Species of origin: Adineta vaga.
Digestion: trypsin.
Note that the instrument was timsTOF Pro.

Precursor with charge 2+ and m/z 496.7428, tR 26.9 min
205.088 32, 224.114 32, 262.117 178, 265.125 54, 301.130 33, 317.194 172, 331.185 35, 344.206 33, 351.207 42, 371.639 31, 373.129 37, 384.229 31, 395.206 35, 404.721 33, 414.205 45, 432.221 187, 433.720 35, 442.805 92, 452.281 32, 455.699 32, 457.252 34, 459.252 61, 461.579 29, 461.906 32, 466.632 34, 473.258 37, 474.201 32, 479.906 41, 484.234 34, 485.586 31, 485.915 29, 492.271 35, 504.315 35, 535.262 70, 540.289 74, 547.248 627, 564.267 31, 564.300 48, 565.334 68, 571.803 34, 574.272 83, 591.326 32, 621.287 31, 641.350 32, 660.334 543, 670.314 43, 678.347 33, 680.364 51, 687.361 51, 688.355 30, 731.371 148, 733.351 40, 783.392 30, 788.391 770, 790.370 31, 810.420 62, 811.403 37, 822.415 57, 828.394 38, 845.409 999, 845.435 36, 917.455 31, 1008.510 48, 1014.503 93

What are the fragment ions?
| m/z | ion |
|---|---|
| 317.194 | y_3 |
| 432.221 | y_4 |
| 547.248 | y_5 |
| 660.334 | y_6 |
| 731.371 | y_7 |
| 788.391 | y_8 |
| 845.409 | y_9 |
| 262.117 | b_3 |
| 265.125 | y_5-H2O^2+ |
| 828.394 | y_9-NH3 |

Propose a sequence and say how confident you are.
FGGALDDAAR (very strong, 99%)

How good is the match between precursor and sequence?
Using the theoretical m/z of 496.7434, one obtains an error of -1.3 ppm.

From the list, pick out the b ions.
b3.

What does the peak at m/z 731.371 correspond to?
The ion at m/z 731.371 is y_7, corresponding to the last 7 residues (ALDDAAR), charge 1+.